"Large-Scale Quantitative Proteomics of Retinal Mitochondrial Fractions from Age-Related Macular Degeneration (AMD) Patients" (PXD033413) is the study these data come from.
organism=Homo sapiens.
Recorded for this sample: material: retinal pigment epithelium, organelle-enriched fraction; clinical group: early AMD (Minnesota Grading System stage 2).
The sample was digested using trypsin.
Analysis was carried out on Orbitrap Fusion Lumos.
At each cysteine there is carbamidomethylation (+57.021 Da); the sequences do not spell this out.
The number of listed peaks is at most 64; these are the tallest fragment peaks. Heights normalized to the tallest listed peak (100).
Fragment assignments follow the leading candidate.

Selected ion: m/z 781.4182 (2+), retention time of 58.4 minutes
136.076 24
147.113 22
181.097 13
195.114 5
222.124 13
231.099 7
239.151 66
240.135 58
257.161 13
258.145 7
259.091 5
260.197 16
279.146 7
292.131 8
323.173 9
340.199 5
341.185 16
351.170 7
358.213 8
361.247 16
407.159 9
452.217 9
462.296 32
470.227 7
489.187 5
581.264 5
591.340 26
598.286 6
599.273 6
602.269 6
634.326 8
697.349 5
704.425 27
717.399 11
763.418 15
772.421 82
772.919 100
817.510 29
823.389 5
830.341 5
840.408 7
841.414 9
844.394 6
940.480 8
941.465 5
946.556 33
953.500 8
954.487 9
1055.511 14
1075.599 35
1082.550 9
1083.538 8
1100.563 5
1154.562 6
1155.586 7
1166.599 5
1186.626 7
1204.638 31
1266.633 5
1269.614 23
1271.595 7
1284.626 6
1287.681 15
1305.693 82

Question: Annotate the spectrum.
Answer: 147.113: y1, 260.197: y2, 361.247: y3, 462.296: y4, 591.340: y5, 704.425: y6, 817.510: y7, 946.556: y8, 1075.599: y9, 1204.638: y10, 1305.693: y11, 717.399: y12++, 257.161: b2, 358.213: b3, 1100.563: b9, 1186.626: y10-H2O, 1287.681: y11-H2O, 239.151: b2-H2O, 240.135: b2-NH3, 340.199: b3-H2O, 341.185: b3-NH3, 470.227: b4-NH3, 598.286: b5-H2O, 599.273: b5-NH3, 840.408: b7-H2O, 841.414: b7-NH3, 953.500: b8-H2O, 954.487: b8-NH3, 1082.550: b9-H2O, 1083.538: b9-NH3, 1284.626: b11-H2O, 772.421: prec-H2O++, 772.919: prec-NH3++, 231.099: internal TE, 489.187: internal TEEE

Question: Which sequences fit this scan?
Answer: QKTEEELLETTLK
How sure: confident
Close rivals: none close

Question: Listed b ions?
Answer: b2, b3 and b9.

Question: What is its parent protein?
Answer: Liver carboxylesterase 1 (CES1, P23141), residues 288 to 300.

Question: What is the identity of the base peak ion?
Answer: Ion prec-NH3++ is the peak at m/z 772.919: the whole peptide after loss of ammonia.

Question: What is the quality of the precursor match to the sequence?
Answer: Expected m/z 781.4196; deviation -1.8 ppm.